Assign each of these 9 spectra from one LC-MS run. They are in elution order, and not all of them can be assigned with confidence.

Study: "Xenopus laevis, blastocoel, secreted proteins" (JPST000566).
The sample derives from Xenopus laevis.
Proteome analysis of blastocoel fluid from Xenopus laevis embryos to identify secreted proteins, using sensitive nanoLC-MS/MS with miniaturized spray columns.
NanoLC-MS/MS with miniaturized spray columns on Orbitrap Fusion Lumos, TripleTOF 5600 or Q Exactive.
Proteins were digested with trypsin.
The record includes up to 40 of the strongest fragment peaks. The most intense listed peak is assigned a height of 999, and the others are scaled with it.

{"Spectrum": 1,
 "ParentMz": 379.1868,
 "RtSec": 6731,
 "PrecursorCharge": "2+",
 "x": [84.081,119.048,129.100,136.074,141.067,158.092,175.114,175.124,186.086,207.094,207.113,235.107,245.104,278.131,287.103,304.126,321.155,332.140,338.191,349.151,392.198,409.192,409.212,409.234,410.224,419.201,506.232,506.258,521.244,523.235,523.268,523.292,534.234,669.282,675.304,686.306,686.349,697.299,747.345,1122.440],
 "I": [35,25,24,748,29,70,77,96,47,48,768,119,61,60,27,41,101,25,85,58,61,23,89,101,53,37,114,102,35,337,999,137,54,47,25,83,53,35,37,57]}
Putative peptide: not identified

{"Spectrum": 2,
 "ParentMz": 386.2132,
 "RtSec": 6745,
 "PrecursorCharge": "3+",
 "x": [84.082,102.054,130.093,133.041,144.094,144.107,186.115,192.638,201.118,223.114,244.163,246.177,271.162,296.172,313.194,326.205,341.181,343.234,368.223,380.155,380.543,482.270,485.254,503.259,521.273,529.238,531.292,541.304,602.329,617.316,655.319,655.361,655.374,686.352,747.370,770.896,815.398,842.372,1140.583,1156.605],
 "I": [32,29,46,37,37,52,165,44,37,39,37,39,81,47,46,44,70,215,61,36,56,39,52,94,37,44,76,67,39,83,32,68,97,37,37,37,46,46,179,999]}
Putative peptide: not identified

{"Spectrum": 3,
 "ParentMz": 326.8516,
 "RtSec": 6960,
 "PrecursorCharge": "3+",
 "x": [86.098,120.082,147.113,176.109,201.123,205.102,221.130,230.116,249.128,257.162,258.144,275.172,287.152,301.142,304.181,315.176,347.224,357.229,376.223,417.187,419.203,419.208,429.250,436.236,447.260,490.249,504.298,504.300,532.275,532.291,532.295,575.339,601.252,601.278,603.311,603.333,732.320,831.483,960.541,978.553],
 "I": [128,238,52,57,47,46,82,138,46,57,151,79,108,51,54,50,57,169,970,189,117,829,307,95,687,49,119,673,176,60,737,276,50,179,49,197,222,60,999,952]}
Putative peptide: FRDIATQK
How sure: 0.98
Annotation:
y1 +K 147.11
y2 +Q 275.17
y3 +T 376.22
y4 +A 447.26
y7 +RDI 831.48
b2 +FR 304.18
b3 +D 419.20
b4 +I 532.29
b5 +A 603.33
y2-18 257.16
y2-17 258.14
y4-18 429.25
b2-17 287.15
a4 504.30
a5 575.34
precursor 978.55
immonium L/I 86.10
immonium F 120.08

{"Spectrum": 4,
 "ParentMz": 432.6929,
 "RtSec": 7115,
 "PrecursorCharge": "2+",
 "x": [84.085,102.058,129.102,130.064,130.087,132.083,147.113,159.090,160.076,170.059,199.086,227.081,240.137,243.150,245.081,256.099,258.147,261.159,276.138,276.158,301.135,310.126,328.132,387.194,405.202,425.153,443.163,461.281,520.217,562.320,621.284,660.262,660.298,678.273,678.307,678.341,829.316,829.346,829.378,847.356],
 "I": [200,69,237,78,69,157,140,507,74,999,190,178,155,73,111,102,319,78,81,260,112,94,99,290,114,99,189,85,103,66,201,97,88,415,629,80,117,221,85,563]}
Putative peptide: WGTDEEK
How sure: 0.98
Annotation:
y1 +K 147.11
y2 +E 276.16
y3 +E 405.20
y4 +D 520.22
y5 +T 621.28
y6 +G 678.31
y1-18 129.10
y1-17 130.09
y2-18 258.15
y3-18 387.19
y6-18 660.30
immonium E 102.06
immonium W 159.09

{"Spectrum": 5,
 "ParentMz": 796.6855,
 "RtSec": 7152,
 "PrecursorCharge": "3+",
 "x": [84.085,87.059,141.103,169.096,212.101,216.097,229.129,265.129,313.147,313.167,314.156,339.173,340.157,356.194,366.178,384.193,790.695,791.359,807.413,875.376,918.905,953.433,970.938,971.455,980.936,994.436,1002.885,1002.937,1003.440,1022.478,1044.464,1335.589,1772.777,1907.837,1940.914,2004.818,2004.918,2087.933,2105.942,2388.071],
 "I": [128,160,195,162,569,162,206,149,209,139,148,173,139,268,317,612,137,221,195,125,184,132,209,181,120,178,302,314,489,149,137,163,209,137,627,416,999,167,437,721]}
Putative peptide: none found

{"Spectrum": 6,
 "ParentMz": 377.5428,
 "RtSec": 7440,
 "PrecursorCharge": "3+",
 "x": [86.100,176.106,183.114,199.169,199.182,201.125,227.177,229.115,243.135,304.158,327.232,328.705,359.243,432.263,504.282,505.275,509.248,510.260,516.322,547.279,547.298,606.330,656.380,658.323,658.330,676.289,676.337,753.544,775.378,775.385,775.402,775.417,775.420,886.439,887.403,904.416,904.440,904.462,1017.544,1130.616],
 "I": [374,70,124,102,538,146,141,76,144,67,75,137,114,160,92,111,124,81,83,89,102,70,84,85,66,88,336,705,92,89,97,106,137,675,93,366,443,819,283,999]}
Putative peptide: LIEVEDERK
How sure: 0.95
Annotation:
y3 +ERK 432.26
y4 +D 547.28
y5 +E 676.34
y6 +V 775.40
y7 +E 904.44
y8 +I 1017.54
y8(2+) 509.25
b2 +LI 227.18
y5-18 658.32
y7-18 886.44
y7-17 887.40
a2 199.18
precursor 1130.62
immonium L/I 86.10

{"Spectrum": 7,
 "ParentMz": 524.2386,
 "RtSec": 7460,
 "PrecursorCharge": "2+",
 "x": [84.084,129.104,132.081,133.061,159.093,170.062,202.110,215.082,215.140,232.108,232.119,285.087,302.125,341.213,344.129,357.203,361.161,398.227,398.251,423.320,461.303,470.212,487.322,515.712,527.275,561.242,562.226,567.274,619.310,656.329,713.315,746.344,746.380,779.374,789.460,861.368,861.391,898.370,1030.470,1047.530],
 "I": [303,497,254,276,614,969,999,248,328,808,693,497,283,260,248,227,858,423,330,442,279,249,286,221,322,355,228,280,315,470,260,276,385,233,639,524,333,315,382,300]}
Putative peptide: WDGKPSPM[Oxidation]N
How sure: 0.70
Could also be: WDGKP[Oxidation]SPMN 0.10
Annotation, assuming the first:
y1 +N 133.06
y5 561.24
y7 +GK 746.34
y8 +D 861.37
b2 +WD 302.13
b4-17 470.21
b5-17 567.27
b8-17 898.37
precursor-17(2+) 515.71
immonium K-17 84.08
immonium W 159.09

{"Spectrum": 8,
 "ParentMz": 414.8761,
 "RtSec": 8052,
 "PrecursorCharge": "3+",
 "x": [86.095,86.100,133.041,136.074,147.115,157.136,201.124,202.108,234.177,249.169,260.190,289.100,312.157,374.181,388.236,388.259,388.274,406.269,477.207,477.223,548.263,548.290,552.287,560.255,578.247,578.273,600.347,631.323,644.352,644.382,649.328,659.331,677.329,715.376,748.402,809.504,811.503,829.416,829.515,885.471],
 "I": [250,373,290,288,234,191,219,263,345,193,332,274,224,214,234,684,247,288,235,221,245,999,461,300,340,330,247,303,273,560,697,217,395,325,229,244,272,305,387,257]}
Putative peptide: EDIHTVC[Carbamidomethyl]GALK
How sure: 0.85
Annotation:
y1 +K 147.12
y2 +L 260.19
y4 +GA 388.26
y5 +C[Carbamidomethyl] 548.29
y7 +TV 748.40
y8 +H 885.47
b4-18 477.21
b5-18 578.25
b6-18 677.33
internal-C[Carbamidomethyl]GA 289.10
immonium L/I 86.10
immonium C(cam) 133.04

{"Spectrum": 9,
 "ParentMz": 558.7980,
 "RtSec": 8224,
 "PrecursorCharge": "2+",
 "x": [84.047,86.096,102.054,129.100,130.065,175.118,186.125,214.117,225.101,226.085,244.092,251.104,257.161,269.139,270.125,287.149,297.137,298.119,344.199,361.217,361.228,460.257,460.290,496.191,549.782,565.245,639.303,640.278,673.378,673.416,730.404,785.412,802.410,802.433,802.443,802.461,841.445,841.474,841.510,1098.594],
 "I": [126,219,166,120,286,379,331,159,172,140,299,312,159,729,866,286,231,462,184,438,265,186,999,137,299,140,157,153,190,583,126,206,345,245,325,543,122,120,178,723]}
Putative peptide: QWENVVSVR
How sure: 0.95
Annotation:
y1 +R 175.12
y3 +SV 361.22
y4 +V 460.29
y6 +NV 673.42
y7 +E 802.44
y2-17 257.16
y3-17 344.20
y7-17 785.41
b2-18 297.14
b2-17 298.12
b5-18 639.30
b5-17 640.28
a2 287.15
precursor-18(2+) 549.78
internal-NV-28 186.13
internal-NV 214.12
internal-EN-18 226.09
internal-EN 244.09
immonium E-18 84.05
immonium E 102.05